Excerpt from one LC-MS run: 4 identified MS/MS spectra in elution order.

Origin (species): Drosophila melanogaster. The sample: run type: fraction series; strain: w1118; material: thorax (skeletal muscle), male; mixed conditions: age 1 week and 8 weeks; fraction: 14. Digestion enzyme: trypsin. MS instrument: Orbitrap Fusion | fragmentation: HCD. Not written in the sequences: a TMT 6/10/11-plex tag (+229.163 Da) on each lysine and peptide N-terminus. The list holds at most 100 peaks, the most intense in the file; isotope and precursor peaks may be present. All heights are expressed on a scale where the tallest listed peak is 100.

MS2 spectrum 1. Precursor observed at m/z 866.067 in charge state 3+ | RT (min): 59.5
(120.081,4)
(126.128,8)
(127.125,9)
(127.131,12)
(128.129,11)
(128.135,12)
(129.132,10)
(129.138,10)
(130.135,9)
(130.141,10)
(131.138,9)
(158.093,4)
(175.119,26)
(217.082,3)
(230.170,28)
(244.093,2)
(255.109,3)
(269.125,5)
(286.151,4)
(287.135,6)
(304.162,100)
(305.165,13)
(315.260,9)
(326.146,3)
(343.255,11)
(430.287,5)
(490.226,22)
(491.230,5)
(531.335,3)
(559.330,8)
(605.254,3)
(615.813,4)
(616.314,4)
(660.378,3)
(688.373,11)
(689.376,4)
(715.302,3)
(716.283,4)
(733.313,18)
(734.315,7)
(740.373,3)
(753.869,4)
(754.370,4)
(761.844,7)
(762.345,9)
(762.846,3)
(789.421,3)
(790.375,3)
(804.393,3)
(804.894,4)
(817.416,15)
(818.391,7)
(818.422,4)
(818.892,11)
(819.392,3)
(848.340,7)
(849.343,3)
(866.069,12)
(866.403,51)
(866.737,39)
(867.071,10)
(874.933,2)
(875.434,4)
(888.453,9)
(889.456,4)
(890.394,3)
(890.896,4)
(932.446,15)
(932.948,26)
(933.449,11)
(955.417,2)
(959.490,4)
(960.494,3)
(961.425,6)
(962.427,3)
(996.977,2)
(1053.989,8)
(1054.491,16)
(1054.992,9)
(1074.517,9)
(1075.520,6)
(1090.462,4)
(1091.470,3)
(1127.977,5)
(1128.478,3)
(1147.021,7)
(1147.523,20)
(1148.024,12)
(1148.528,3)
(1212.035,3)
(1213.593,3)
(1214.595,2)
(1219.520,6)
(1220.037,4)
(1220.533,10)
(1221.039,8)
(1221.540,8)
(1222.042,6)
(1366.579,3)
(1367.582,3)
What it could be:
* LSEEEAADRFEEIDQDADER (99%)
Molecular formula: C104[13C]4H167N28[15N]O45; Matched intensity: 76%; Cleavages seen: 18 of 19; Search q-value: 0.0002; Protein match: Reticulocalbin-3 (CG9112, Q7K1W8); Residues whose order the peaks leave open: A17-D18
What each peak is: 120.081: immonium F, 126.128: tag reporter, 127.125: tag reporter, 127.131: tag reporter, 128.129: tag reporter, 128.135: tag reporter, 129.132: tag reporter, 129.138: tag reporter, 130.135: tag reporter, 130.141: tag reporter, 131.138: tag reporter, 158.093: y1-NH3, 175.119: y1, 217.082: SE internal, 230.170: tag ion, 244.093: DQ internal, 286.151: y2-H2O, 287.135: y2-NH3, 304.162: y2, 305.165: y2 13C, 315.260: a1, 343.255: b1, 430.287: b2, 490.226: y4, 491.230: y4 13C, 531.335: a3, 559.330: b3, 605.254: y5, 615.813: b9^2+, 616.314: b9^2+ 13C, 660.378: a4, 688.373: b4, 689.376: b4 13C, 715.302: y6-H2O, 716.283: y6-NH3, 733.313: y6, 734.315: y6 13C, 753.869: b11^2+, 754.370: b11^2+ 13C, 761.844: y12^2+, 762.345: y12^2+ 13C, 762.846: y12^2+ 13C2, 789.421: a5, 817.416: b5, 818.391: b12^2+, 818.422: b5 13C, 818.892: b12^2+ 13C, 819.392: b12^2+ 13C2, 848.340: y7, 849.343: y7 13C, 866.069: parent^3+, 874.933: b13^2+, 875.434: b13^2+ 13C, 888.453: b6, 889.456: b6 13C, 890.394: y15^2+, 890.896: y15^2+ 13C, 932.446: b14^2+, 932.948: b14^2+ 13C, 933.449: b14^2+ 13C2, 959.490: b7, 960.494: b7 13C, 961.425: y8, 962.427: y8 13C, 1053.989: b16^2+, 1054.491: b16^2+ 13C, 1054.992: b16^2+ 13C2, 1074.517: b8, 1075.520: b8 13C, 1090.462: y9, 1091.470: y9 13C, 1147.021: b18^2+, 1213.593: b9-NH3, 1214.595: b9-NH3 13C, 1219.520: y10, 1366.579: y11, 1367.582: y11 13C

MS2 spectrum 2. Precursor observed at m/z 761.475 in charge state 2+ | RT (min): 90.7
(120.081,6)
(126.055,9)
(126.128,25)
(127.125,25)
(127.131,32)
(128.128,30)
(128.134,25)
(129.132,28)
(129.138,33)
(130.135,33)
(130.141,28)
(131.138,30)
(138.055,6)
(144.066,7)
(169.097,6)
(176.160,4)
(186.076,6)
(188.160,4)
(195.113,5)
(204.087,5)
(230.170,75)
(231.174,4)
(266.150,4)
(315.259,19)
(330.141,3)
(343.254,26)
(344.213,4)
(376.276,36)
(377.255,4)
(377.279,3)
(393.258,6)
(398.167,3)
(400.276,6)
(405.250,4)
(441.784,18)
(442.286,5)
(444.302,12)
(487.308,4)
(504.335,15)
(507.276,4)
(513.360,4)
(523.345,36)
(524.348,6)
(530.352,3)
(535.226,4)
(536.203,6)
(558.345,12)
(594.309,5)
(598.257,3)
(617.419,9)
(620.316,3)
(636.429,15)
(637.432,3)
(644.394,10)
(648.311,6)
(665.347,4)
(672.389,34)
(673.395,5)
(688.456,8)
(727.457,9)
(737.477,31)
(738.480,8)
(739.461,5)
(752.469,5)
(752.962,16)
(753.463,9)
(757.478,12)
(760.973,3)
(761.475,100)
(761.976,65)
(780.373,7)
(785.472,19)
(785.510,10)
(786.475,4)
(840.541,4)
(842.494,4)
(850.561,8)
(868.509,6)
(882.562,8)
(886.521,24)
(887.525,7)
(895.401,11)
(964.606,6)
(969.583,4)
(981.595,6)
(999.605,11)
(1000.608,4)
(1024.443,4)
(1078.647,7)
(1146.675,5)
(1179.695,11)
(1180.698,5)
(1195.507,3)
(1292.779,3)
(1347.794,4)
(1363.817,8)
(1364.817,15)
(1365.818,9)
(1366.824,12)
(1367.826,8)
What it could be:
* LTNNITIFK (99%)
Molecular formula: C65[13C]8H122N14[15N]2O18; Matched intensity: 76%; Cleavages seen: 8 of 8; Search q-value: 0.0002; Protein match: Cullin-2 (Cul2, Q9V9R2); Residues whose order the peaks leave open: none
What each peak is: 120.081: immonium F, 126.128: tag reporter, 127.125: tag reporter, 127.131: tag reporter, 128.128: tag reporter, 128.134: tag reporter, 129.132: tag reporter, 129.138: tag reporter, 130.135: tag reporter, 130.141: tag reporter, 131.138: tag reporter, 230.170: tag ion, 231.174: tag ion 13C, 315.259: a1, 330.141: TNN internal, 343.254: b1, 376.276: y1, 377.279: y1 13C, 444.302: b2, 523.345: y2, 524.348: y2 13C, 530.352: a3, 558.345: b3, 636.429: y3, 637.432: y3 13C, 644.394: a4, 672.389: b4, 673.395: b4 13C, 737.477: y4, 738.480: y4 13C, 752.469: parent-H2O^2+, 752.962: parent-NH3^2+, 753.463: parent-NH3^2+ 13C, 757.478: a5, 761.475: parent^2+, 761.976: parent^2+ 13C, 785.472: b5, 786.475: b5 13C, 850.561: y5, 868.509: b6-H2O, 886.521: b6, 887.525: b6 13C, 964.606: y6, 981.595: b7-H2O, 999.605: b7, 1000.608: b7 13C, 1078.647: y7, 1146.675: b8, 1179.695: y8, 1180.698: y8 13C

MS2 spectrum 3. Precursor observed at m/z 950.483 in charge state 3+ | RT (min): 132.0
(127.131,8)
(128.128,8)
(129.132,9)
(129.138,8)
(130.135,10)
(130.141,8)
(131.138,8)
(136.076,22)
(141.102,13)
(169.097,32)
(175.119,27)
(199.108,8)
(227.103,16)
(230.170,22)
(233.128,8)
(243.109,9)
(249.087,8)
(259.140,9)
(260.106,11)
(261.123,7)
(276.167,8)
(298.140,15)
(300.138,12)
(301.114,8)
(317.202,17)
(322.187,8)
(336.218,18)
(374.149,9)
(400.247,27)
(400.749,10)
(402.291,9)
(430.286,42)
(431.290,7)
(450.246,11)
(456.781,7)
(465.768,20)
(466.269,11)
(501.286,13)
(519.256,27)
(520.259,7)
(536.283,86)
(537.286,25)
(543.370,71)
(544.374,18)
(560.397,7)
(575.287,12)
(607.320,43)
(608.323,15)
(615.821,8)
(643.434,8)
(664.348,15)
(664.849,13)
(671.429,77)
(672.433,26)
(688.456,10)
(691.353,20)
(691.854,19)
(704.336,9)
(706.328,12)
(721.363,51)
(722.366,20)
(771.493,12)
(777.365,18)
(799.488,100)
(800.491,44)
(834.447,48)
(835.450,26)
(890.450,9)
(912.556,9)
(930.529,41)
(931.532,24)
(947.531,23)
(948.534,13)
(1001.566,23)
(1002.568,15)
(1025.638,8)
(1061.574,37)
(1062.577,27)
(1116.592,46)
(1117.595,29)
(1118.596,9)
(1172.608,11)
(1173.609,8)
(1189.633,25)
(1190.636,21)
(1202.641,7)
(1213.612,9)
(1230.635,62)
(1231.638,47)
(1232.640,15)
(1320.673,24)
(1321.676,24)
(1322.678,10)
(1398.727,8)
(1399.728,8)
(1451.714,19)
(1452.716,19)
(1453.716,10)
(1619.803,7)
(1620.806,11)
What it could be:
* SLLQQMADNPAMMQNLLNAPYTR (99%)
Molecular formula: C119[13C]4H202N33[15N]O37S3; Matched intensity: 83%; Cleavages seen: 20 of 22; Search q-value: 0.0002; Protein match: Ubiquilin-like protein (Ubqn, Q9VWD9); Residues whose order the peaks leave open: P10-A11, P20-Y21
What each peak is: 127.131: tag reporter, 128.128: tag reporter, 129.132: tag reporter, 129.138: tag reporter, 130.135: tag reporter, 130.141: tag reporter, 131.138: tag reporter, 136.076: immonium Y, 141.102: PA-CO internal, 169.097: PA internal, 175.119: y1, 230.170: tag ion, 233.128: PY-CO internal, 243.109: QN internal, 259.140: y2-NH3, 260.106: QM internal, 261.123: PY internal, 276.167: y2, 300.138: PAM internal, 301.114: ADN internal, 317.202: b1, 374.149: MQN internal, 402.291: a2, 430.286: b2, 431.290: b2 13C, 519.256: y4-NH3, 520.259: y4-NH3 13C, 536.283: y4, 537.286: y4 13C, 543.370: b3, 544.374: b3 13C, 607.320: y5, 608.323: y5 13C, 643.434: a4, 671.429: b4, 672.433: b4 13C, 704.336: y6-NH3, 721.363: y6, 722.366: y6 13C, 771.493: a5, 799.488: b5, 800.491: b5 13C, 834.447: y7, 835.450: y7 13C, 930.529: b6, 931.532: b6 13C, 947.531: y8, 948.534: y8 13C, 1001.566: b7, 1002.568: b7 13C, 1061.574: y9, 1062.577: y9 13C, 1116.592: b8, 1117.595: b8 13C, 1118.596: b8 13C2, 1172.608: y10-NH3, 1173.609: y10-NH3 13C, 1189.633: y10, 1190.636: y10 13C, 1202.641: a9, 1213.612: b9-NH3, 1230.635: b9, 1231.638: b9 13C, 1232.640: b9 13C2, 1320.673: y11, 1321.676: y11 13C, 1322.678: y11 13C2, 1398.727: b11, 1399.728: b11 13C, 1451.714: y12, 1452.716: y12 13C, 1453.716: y12 13C2, 1619.803: y14, 1620.806: y14 13C

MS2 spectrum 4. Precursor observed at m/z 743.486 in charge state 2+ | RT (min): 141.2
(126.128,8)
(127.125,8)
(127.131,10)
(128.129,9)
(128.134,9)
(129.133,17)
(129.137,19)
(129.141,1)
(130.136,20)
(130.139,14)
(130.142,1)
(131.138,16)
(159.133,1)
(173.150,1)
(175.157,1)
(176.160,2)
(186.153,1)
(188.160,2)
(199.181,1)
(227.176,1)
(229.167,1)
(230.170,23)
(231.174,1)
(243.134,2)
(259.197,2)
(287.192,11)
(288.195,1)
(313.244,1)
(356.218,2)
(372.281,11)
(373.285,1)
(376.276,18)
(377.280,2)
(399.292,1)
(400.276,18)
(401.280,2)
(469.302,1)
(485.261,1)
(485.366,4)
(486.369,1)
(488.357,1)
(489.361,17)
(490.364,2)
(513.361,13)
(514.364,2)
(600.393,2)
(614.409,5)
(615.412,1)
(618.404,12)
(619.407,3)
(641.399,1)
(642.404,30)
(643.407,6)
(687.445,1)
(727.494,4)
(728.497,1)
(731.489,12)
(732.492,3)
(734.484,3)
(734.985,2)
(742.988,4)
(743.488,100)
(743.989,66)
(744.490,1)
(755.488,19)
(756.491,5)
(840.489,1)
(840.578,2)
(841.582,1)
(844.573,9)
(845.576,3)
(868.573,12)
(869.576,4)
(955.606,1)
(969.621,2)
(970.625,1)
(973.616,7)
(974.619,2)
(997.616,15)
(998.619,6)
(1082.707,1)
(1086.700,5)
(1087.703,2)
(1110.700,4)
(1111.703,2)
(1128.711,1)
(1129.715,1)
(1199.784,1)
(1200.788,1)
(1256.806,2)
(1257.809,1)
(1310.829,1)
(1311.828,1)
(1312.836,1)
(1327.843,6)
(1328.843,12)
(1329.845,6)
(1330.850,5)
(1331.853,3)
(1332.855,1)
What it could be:
* GLLELLELK (99%)
Molecular formula: C64[13C]8H126N12[15N]2O18; Matched intensity: 92%; Cleavages seen: 8 of 8; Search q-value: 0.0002; Residues whose order the peaks leave open: none
What each peak is: 126.128: tag reporter, 127.125: tag reporter, 127.131: tag reporter, 128.129: tag reporter, 128.134: tag reporter, 129.133: tag reporter, 129.137: tag reporter, 129.141: tag reporter, 130.136: tag reporter, 130.139: tag reporter, 130.142: tag reporter, 131.138: tag reporter, 199.181: LL-CO internal, 227.176: LL internal, 230.170: tag ion, 231.174: tag ion 13C, 243.134: LE internal, 259.197: a1, 287.192: b1, 288.195: b1 13C, 356.218: LLE internal, 372.281: a2, 373.285: a2 13C, 376.276: y1, 377.280: y1 13C, 400.276: b2, 401.280: b2 13C, 469.302: LLEL internal, 485.261: ELLE internal, 485.366: a3, 486.369: a3 13C, 489.361: y2, 490.364: y2 13C, 513.361: b3, 514.364: b3 13C, 600.393: y8^2+, 614.409: a4, 615.412: a4 13C, 618.404: y3, 619.407: y3 13C, 642.404: b4, 643.407: b4 13C, 727.494: a5, 728.497: a5 13C, 731.489: y4, 732.492: y4 13C, 734.484: parent-H2O^2+, 734.985: parent-H2O^2+ 13C, 743.488: parent^2+, 743.989: parent^2+ 13C, 744.490: parent^2+ 13C2, 755.488: b5, 756.491: b5 13C, 840.578: a6, 841.582: a6 13C, 844.573: y5, 845.576: y5 13C, 868.573: b6, 869.576: b6 13C, 955.606: y6-H2O, 969.621: a7, 970.625: a7 13C, 973.616: y6, 974.619: y6 13C, 997.616: b7, 998.619: b7 13C, 1082.707: a8, 1086.700: y7, 1087.703: y7 13C, 1110.700: b8, 1111.703: b8 13C, 1199.784: y8, 1200.788: y8 13C